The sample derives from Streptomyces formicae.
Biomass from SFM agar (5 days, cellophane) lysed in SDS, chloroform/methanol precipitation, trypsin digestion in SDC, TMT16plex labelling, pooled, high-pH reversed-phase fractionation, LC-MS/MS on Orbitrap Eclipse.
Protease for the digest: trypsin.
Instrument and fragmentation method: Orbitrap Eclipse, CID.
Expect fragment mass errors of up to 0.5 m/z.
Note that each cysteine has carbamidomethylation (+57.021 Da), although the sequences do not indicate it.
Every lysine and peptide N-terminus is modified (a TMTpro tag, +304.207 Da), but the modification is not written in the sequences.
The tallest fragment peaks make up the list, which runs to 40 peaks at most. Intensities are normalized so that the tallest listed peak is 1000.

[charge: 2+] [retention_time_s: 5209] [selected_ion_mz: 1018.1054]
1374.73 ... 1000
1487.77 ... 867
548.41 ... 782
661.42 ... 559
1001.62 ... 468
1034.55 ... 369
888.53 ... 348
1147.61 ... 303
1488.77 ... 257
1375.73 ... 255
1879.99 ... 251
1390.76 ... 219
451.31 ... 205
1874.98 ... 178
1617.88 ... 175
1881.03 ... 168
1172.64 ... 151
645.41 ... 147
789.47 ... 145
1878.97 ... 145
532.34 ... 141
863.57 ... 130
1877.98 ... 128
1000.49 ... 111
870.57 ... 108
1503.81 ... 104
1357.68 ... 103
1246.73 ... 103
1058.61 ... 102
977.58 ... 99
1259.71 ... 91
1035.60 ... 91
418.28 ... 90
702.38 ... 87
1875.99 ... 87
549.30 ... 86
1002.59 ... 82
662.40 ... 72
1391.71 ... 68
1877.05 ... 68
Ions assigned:
451.31,y1 +K
548.41,y2 +P
661.42,y3 +L
863.57,y5 +SD
977.58,y6 +N
1034.55,y7 +G
1147.61,y8 +I
1246.73,y9 +V
1390.76,y11 +GS
1503.81,y12 +L
1617.88,y13 +N
418.28,b1 +L
532.34,b2 +N
645.41,b3 +L
702.38,b4 +G
789.47,b5 +S
888.53,b6 +V
1001.62,b7 +I
1058.61,b8 +G
1172.64,b9 +N
1259.71,b10 +S
1374.73,b11 +D
1487.77,b12 +L
870.57,b6-H2O
1357.68,b11-NH3
549.30,y2 iso1
662.40,y3 iso1
1002.59,b7 iso1
1035.60,y7 iso1
1375.73,b11 iso1
1391.71,y11 iso1
1488.77,b12 iso1
Putative peptide: LNLGSVIGNSDLPK
Match confidence: 0.99
Other contenders: none in contention
Mods: only the fixed ones; Elemental formula: C78[13C]14H157N19[15N]4O27; Calculated mass: 2034.1970 Da; Mass error: -0.4 ppm; Explained intensity: 87%; Backbone bonds with an ion: 13 of 13; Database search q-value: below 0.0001; From protein: Alkyl hydroperoxide reductase AhpD (ahpD, A0A291QFF7); Protein positions: 19-32; Species: Streptomyces formicae; Observed mass: 2034.196 Da; Order taken from the database: none